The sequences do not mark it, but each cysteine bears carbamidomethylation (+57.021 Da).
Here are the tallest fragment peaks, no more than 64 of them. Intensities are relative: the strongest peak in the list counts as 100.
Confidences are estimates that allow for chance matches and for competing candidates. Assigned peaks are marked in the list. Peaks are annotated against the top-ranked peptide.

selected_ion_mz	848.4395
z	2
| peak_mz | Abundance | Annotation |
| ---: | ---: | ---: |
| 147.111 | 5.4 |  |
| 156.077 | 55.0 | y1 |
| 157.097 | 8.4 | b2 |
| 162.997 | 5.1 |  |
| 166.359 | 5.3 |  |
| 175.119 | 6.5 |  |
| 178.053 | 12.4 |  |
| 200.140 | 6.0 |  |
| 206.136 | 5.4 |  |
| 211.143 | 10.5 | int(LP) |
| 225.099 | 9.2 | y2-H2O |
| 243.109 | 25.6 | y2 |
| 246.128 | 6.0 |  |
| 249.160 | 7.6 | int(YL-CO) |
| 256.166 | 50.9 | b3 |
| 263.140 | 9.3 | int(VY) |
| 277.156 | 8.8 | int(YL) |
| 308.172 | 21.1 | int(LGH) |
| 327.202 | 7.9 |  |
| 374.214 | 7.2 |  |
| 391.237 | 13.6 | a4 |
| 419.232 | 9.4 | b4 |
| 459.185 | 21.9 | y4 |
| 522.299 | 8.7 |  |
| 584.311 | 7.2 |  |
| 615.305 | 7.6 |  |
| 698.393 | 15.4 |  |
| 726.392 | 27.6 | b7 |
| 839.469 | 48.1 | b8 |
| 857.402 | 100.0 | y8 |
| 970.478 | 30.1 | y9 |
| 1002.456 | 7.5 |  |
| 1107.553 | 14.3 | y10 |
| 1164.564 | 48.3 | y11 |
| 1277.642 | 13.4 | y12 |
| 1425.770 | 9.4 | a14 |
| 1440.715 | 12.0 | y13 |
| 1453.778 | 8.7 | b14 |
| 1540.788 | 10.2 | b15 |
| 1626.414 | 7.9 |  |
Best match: GVVYLGHLPSTLSESH, probability 99%
PTMs: none; Theoretical neutral mass: 1694.8628 Da; Mass error: +1.0 ppm; Intensity explained: 83%; Cleavages seen: 10 of 15; Species: Mus musculus; Observed mass: 1694.864 Da; Order not shown by the fragments: G1-V2, P9-L12, S13-E14

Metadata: Taxon: Mus musculus. Experimental condition: strain: EGFP-SSC cell line; material: spermatogonial stem cell lysate; time: 48 h differentiation co-culture; extract: biotin-streptavidin peptide pull-down, on-bead digest. Proteolysis: trypsin. Mass spectrometer: Orbitrap Fusion Lumos. Where isotope peaks gave a fragment's charge, it was converted to its singly charged m/z.